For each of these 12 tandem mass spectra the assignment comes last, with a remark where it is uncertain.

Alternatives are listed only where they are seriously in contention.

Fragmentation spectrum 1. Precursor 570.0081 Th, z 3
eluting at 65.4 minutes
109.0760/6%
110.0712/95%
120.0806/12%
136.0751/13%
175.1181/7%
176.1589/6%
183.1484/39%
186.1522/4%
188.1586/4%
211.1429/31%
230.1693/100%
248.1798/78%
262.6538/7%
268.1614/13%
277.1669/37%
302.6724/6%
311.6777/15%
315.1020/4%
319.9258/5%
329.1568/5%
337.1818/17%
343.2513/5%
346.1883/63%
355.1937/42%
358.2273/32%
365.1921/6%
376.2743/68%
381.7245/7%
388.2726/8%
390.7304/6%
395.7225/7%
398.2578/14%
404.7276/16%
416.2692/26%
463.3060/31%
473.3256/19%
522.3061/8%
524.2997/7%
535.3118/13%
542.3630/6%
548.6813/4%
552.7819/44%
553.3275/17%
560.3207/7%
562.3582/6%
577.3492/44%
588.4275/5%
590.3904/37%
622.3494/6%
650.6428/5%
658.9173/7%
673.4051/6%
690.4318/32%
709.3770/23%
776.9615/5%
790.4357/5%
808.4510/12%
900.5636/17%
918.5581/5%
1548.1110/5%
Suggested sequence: (+229.16)-SVHS(-18.01)SVPLLNSK(+229.16)
How sure: 0.85
Competing matches: none of these, probability 0.15
PTMs: a TMT 6/10/11-plex tag on the N-terminus, dehydration on S4 and a TMT 6/10/11-plex tag on K12 | Chemical formula: C71[13C]8H132N18[15N]2O21 | Precursor mass error: -3.5 ppm | Explained intensity: 67% | Stretches of unproven order: S1-V2, P7-L8
Fragment matches: 110.07 (imm. H), 183.15 (internal PL-CO), 211.14 (internal PL), 230.17 (whole tag), 268.16 (b3-H2O^2), 277.17 (b3^2), 302.67 (b4-H2O^2), 311.68 (b4^2), 346.19 (b5-H2O^2), 355.19 (b5^2), 376.27 (y1), 388.27 (a2), 395.72 (b6-H2O^2), 398.26 (b2-H2O), 404.73 (b6^2), 416.27 (b2), 463.31 (y2), 535.31 (b3-H2O), 553.33 (b3), 560.32 (y3-NH3), 577.35 (y3), 622.35 (b4), 673.41 (y4-NH3), 690.43 (y4), 709.38 (b5), 790.44 (b6-H2O), 808.45 (b6), 900.56 (y6)

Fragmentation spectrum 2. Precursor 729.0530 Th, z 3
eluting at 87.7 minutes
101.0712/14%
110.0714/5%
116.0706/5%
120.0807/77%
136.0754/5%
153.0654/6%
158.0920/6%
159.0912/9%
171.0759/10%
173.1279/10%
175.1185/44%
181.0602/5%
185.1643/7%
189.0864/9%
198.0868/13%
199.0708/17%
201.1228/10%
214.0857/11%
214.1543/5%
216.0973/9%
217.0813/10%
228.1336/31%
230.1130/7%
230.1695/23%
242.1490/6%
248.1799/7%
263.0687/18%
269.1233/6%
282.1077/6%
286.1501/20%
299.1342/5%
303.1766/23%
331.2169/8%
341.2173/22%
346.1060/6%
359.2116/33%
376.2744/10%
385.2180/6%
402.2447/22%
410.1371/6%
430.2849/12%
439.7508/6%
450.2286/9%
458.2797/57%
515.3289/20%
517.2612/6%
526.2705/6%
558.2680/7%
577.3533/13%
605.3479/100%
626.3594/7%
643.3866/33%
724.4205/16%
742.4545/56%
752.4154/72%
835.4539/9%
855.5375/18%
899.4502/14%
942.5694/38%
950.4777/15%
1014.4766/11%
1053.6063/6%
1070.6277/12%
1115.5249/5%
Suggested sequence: (+229.16)-EVFFM(+15.99)N(+0.98)TQSIVQLVQR
How sure: 0.99
Competing matches: none
PTMs: a TMT 6/10/11-plex tag on the N-terminus, oxidation on M5 and deamidation on N6 | Chemical formula: C95[13C]4H158N23[15N]O29S | Precursor mass error: -3.7 ppm | Explained intensity: 88% | Stretches of unproven order: none
Fragment matches: 101.07 (imm. Q), 120.08 (imm. F), 158.09 (y1-NH3), 173.13 (internal SI-CO), 175.12 (y1), 189.09 (internal N(+0.98)T-CO), 198.09 (internal QS-H2O), 199.07 (internal N(+0.98)T-H2O), 201.12 (internal SI), 214.15 (internal QL-CO), 216.10 (internal QS), 217.08 (internal N(+0.98)T), 228.13 (internal VQ), 230.11 (internal TQ), 230.17 (whole tag), 242.15 (internal QL), 263.07 (internal M(+15.99)N(+0.98)), 286.15 (y2-NH3), 303.18 (y2), 331.22 (a1), 341.22 (internal IVQ), 359.21 (b1), 385.22 (y3-NH3), 402.24 (y3), 410.14 (internal FM(+15.99)N(+0.98)), 430.28 (a2), 458.28 (b2), 515.33 (y4), 577.35 (a3), 605.35 (b3), 626.36 (y5-NH3), 643.39 (y5), 724.42 (a4), 742.45 (y6), 752.42 (b4), 835.45 (b5-CH4SO), 855.54 (y7), 899.45 (b5), 942.57 (y8), 950.48 (b6-CH4SO), 1014.48 (b6), 1053.61 (y9-NH3), 1070.63 (y9), 1115.52 (b7)

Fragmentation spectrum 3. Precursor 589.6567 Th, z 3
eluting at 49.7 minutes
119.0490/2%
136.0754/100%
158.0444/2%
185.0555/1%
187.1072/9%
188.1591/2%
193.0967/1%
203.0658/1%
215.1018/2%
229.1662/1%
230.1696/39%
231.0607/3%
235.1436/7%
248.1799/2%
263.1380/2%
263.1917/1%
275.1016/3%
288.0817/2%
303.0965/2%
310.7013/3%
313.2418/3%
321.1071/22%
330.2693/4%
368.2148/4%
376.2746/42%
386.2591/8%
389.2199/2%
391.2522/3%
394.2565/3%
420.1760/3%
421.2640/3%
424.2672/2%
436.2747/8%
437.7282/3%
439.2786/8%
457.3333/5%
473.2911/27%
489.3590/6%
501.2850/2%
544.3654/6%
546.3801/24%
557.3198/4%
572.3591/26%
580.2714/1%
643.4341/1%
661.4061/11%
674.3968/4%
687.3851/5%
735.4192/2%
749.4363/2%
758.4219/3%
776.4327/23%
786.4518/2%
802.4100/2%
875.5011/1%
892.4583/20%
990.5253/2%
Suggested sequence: (+229.16)-GYVK(+100.02)DVDDGLK(+229.16)
How sure: 0.85
Competing matches: none of these, probability 0.15
PTMs: a TMT 6/10/11-plex tag on the N-terminus, succinylation on K4 and a TMT 6/10/11-plex tag on K11 | Chemical formula: C73[13C]8H129N15[15N]2O26 | Precursor mass error: -1.2 ppm | Explained intensity: 62% | Stretches of unproven order: G1-K4
Fragment matches: 136.08 (imm. Y), 187.11 (internal DV-CO), 203.07 (internal DD-CO), 215.10 (internal DV), 230.17 (whole tag), 231.06 (internal DD), 235.14 (internal YV-CO), 263.14 (internal YV), 288.08 (internal DDG), 376.27 (y1), 389.22 (b4^2), 437.73 (b5-H2O^2), 489.36 (y2), 546.38 (y3), 661.41 (y4), 758.42 (y5-H2O), 776.43 (y5), 875.50 (y6), 892.46 (b5), 990.53 (y7)

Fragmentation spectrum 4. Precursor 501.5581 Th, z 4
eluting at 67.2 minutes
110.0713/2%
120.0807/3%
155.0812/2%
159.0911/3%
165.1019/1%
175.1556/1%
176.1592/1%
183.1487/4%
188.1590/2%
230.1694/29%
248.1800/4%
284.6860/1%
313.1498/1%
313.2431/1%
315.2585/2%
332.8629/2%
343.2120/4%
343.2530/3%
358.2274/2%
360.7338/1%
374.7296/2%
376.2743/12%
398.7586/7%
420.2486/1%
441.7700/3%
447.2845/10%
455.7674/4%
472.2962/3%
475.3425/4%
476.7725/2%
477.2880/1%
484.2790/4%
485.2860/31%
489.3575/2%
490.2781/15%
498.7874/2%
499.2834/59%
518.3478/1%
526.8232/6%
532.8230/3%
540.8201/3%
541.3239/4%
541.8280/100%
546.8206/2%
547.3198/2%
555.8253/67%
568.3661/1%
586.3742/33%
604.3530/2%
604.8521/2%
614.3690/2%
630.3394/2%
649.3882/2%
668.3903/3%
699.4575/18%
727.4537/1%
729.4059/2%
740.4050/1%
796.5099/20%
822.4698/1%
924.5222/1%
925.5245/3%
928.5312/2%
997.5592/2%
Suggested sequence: (+229.16)-IEGRPGASLPPLN(-17.03)LK(+229.16)
How sure: 0.75
Competing matches: none of these, probability 0.25
Fragment matches: 155.08 (internal PG), 230.17 (whole tag), 313.15 (internal PGAS), 315.26 (a1), 343.21 (b4^2), 343.25 (b1), 376.27 (y1), 398.76 (y5^2), 420.25 (b6^2), 447.28 (y6^2), 455.77 (b7^2), 472.30 (b2), 489.36 (y2), 490.28 (b8-H2O^2), 499.28 (b8^2), 546.82 (b9-H2O^2), 547.32 (b9-H2O^2 isotope), 555.83 (b9^2), 568.37 (y3-H2O), 586.37 (y3), 604.35 (b10^2), 604.85 (b10^2 isotope), 668.39 (b4-NH3), 699.46 (y4), 796.51 (y5), 822.47 (b6-NH3), 997.56 (b8)

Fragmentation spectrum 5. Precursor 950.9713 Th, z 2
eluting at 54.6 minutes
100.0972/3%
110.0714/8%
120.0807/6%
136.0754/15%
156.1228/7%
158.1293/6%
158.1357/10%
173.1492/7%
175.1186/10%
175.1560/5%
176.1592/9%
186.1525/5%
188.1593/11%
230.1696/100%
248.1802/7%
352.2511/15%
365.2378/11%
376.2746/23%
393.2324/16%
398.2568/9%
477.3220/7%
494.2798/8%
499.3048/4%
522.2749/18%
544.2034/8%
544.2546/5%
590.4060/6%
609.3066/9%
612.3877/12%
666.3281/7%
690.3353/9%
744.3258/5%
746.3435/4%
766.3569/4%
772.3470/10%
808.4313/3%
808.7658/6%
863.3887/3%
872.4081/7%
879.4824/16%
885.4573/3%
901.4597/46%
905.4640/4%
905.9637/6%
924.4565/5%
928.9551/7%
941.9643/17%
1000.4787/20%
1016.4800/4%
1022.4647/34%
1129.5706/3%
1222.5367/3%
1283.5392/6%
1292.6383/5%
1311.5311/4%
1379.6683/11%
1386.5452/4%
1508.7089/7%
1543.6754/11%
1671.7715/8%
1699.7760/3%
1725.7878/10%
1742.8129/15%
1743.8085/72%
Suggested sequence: (+229.16)-YESYLDC(+57.02)ELTK(+229.16) with a sodium ion in place of a proton (+21.982 Da) (unlocalised)
How sure: 0.90
Competing matches: none
Fragment matches: 136.08 (imm. Y), 230.17 (whole tag), 365.24 (a1), 376.27 (y1), 393.23 (b1), 477.32 (y2), 494.28 (a2), 522.27 (b2), 590.41 (y3), 609.31 (b3), 690.34 (y9^2), 746.34 (y10-NH3^2), 885.46 (b5), 901.46 (y5), 941.96 (p-H2O^2), 1000.48 (b6), 1016.48 (y6), 1129.57 (y7), 1283.54 (a8), 1292.64 (y8), 1311.53 (b8), 1379.67 (y9), 1508.71 (y10)

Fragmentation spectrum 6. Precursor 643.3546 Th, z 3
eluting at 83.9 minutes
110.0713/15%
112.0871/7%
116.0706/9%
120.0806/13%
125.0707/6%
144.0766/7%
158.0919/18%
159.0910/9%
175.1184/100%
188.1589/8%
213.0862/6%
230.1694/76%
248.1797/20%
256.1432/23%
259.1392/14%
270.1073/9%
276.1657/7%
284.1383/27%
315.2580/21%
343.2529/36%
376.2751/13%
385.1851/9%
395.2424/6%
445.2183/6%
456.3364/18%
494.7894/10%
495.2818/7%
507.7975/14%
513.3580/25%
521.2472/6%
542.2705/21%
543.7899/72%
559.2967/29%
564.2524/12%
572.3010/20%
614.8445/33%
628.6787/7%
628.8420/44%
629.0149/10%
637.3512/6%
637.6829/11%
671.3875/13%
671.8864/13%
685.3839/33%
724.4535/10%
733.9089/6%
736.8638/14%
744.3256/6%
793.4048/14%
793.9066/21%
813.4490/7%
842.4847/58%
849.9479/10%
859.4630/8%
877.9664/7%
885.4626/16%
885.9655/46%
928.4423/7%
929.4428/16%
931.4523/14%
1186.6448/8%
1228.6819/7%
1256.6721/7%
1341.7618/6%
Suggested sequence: (+229.16)-LLGPNAGPDGLIPWTR plus a sodium ion in place of a proton (+21.982 Da), site not determined
How sure: 0.90
Competing matches: none
Fragment matches: 112.09 (imm. R-NH3), 158.09 (y1-NH3), 159.09 (imm. W), 175.12 (y1), 230.17 (whole tag), 259.14 (y2-NH3), 276.17 (y2), 315.26 (a1), 343.25 (b1), 385.19 (internal PWT), 445.22 (y3-NH3), 456.34 (b2), 513.36 (b3), 542.27 (y4-NH3), 559.30 (y4), 637.35 (p-H2O^3), 637.68 (p-NH3^3), 724.45 (b5), 736.86 (y14^2), 793.40 (y15^2), 793.91 (y15^2 isotope), 842.48 (y7), 1228.68 (a11), 1256.67 (b11)

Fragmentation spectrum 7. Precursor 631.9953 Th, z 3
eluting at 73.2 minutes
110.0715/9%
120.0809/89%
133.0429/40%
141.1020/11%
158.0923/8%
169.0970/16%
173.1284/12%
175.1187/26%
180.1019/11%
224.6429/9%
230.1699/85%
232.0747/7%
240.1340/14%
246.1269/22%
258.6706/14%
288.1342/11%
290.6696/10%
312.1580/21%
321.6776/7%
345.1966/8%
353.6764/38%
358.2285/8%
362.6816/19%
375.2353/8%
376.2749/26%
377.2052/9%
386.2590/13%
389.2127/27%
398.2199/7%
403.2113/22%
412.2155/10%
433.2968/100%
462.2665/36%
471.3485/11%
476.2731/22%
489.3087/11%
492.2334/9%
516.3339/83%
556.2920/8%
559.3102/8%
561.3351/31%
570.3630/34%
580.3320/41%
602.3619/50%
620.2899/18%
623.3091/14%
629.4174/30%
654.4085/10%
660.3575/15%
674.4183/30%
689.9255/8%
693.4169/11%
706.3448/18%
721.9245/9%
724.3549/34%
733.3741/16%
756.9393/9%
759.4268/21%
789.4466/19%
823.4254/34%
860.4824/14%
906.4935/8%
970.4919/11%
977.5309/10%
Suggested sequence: (+229.16)-M(+31.99)VMTVFAC(+57.02)LM(+15.99)GK(+229.16)
How sure: 0.50
Competing matches: (+229.16)-MVM(+31.99)TVFAC(+57.02)LM(+15.99)GK(+229.16), probability 0.40
Fragment matches, assuming the first: 120.08 (imm. F), 133.04 (imm. C(cam)), 230.17 (whole tag), 258.67 (y3-CH4SO^2), 290.67 (y3^2), 376.27 (y1), 433.30 (y2), 516.33 (y3-CH4SO), 580.33 (y3), 623.31 (b3), 629.42 (y4-CH4SO), 693.42 (y4), 706.34 (b4-H2O), 724.35 (b4), 789.45 (y5-CH4SO), 823.43 (b5), 860.48 (y6-CH4SO), 970.49 (b6)

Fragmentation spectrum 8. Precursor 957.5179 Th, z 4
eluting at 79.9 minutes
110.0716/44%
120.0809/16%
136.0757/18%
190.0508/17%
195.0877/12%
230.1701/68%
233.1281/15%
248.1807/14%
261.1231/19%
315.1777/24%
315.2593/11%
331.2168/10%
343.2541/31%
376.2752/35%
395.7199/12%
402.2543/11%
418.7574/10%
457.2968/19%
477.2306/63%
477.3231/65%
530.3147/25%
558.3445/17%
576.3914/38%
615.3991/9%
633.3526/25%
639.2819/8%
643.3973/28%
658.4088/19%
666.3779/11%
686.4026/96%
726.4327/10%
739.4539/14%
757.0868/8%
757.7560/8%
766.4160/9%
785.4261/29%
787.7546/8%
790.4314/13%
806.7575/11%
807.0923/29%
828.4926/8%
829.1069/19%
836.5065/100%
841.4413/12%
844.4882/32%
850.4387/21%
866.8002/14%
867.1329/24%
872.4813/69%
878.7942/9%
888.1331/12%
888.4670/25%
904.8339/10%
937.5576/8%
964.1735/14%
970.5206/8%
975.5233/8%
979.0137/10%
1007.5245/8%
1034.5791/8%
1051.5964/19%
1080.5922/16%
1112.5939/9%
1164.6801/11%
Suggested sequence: (+229.16)-TAQIM(+15.99)FQAYGDK(+229.16)QGPLHGMLINTPYVTK(+229.16) with an M+1 precursor
How sure: 0.99
Competing matches: none
PTMs: a TMT 6/10/11-plex tag on the N-terminus, oxidation on M5, a TMT 6/10/11-plex tag on K12 and a TMT 6/10/11-plex tag on K28 | Chemical formula: C165[13C]12H280N39[15N]3O47S2 | Explained intensity: 49% | Stretches of unproven order: F6-Q13, P15-L16
Fragment matches: 110.07 (imm. H), 120.08 (imm. F), 136.08 (imm. Y), 230.17 (whole tag), 331.22 (b1), 376.28 (y1), 402.25 (b2), 418.76 (y5^2), 477.32 (y2), 530.31 (b3), 576.39 (y3), 615.40 (a4), 643.40 (b4), 726.43 (b5-CH4SO), 739.45 (y4), 787.75 (b17^3), 790.43 (b5), 806.76 (b18^3), 807.09 (b18^3 isotope), 836.51 (y5), 850.44 (b19^3), 888.13 (b20^3), 888.47 (b20^3 isotope), 937.56 (y6), 979.01 (b13^2), 1007.52 (b14^2), 1034.58 (y7-NH3), 1051.60 (y7), 1112.59 (b16^2), 1164.68 (y8)

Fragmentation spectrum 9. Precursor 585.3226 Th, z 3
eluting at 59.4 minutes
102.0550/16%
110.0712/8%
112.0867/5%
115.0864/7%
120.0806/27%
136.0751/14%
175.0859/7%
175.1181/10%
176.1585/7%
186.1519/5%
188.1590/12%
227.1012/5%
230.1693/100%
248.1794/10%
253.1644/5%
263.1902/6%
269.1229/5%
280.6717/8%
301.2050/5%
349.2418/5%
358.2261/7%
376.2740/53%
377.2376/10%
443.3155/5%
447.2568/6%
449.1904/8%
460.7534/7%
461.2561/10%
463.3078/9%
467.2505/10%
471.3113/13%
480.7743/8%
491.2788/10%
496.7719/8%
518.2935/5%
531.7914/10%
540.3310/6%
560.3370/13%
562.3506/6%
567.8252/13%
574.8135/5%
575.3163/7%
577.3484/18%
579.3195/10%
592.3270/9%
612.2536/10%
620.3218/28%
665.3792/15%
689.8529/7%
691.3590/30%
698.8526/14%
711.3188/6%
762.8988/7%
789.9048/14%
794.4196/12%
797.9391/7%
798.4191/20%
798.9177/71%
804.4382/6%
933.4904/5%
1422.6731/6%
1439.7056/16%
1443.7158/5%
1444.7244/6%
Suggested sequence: (+229.16)-FNEALRESW(+15.99)K(+229.16)
How sure: 0.55
Competing matches: none of these, probability 0.45
Fragment matches: 102.06 (imm. E), 112.09 (imm. R-NH3), 120.08 (imm. F), 230.17 (whole tag), 349.24 (a1), 376.27 (y1), 377.24 (b1), 467.25 (y5-NH3^2), 480.77 (b6^2), 491.28 (b2), 560.34 (y2-H2O), 567.83 (y7^2), 579.32 (p-H2O^3), 592.33 (a3), 620.32 (b3), 665.38 (y3), 689.85 (b9^2), 691.36 (b4), 794.42 (y4), 804.44 (b5), 933.49 (y5-NH3)

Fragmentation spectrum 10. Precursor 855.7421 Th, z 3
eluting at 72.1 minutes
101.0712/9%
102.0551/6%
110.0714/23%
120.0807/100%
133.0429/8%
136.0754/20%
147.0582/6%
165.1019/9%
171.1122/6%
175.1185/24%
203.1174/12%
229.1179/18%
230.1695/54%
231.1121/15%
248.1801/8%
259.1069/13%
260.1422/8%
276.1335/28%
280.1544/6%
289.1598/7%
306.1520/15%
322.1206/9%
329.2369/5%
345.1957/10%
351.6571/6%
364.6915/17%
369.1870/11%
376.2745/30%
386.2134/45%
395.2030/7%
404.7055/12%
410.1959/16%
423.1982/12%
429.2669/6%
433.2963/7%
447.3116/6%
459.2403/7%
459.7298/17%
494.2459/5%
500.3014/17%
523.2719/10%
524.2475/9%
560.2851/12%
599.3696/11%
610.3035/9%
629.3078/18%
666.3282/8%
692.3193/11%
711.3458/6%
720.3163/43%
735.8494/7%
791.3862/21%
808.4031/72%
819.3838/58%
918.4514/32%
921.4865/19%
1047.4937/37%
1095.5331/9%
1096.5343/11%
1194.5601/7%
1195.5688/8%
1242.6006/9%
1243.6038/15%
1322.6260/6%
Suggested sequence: not identified

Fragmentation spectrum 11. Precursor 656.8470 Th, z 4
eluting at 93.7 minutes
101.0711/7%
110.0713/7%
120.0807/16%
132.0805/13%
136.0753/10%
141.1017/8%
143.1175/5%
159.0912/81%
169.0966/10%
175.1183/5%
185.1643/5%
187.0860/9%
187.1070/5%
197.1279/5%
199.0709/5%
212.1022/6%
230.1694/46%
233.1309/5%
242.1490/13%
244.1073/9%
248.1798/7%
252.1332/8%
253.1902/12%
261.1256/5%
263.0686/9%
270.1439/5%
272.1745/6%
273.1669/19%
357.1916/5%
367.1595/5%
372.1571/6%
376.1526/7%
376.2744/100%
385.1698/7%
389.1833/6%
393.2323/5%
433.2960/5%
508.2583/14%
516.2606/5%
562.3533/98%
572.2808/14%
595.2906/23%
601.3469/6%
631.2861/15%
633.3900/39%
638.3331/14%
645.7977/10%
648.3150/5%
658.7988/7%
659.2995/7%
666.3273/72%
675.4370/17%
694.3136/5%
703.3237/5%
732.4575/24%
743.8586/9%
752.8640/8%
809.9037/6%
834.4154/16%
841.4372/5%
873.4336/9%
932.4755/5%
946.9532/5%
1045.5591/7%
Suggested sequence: (+229.16)-YDSAPATDGSGTALGWLVAWK(+229.16)
How sure: 0.40
Competing matches: none of these, probability 0.60
Fragment matches: 136.08 (imm. Y), 141.10 (internal AP-CO), 159.09 (imm. W), 169.10 (internal AP), 230.17 (whole tag), 242.15 (internal ALG), 244.11 (internal GW), 252.13 (internal PAT-H2O), 270.14 (internal PAT), 273.17 (y2-NH3^2), 357.19 (internal LGW), 376.27 (y1), 385.17 (internal PATD), 393.23 (b1), 508.26 (b2), 562.35 (y2), 595.29 (b3), 633.39 (y3), 638.33 (a4), 648.32 (b4-H2O), 666.33 (b4), 732.46 (y4), 834.42 (b6)

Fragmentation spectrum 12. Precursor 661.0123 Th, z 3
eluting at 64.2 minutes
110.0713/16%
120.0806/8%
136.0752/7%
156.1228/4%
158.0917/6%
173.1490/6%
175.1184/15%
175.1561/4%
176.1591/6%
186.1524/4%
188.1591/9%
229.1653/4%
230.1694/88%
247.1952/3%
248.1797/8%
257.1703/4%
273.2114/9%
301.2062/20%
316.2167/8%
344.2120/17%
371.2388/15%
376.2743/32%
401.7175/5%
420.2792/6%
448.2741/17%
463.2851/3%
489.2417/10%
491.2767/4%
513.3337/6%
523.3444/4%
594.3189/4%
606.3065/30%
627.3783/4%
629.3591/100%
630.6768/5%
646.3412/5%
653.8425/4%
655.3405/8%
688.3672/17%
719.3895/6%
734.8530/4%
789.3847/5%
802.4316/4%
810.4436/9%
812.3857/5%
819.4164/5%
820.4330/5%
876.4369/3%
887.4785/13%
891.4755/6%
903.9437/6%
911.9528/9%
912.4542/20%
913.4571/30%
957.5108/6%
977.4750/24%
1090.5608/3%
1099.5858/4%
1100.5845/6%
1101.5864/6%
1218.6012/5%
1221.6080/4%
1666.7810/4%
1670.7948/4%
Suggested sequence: none found

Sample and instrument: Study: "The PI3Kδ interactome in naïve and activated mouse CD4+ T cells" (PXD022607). Sampled organism(s): Mus musculus. The proteins were cleaved with trypsin. Instrument: Q Exactive Plus; fragmentation: HCD.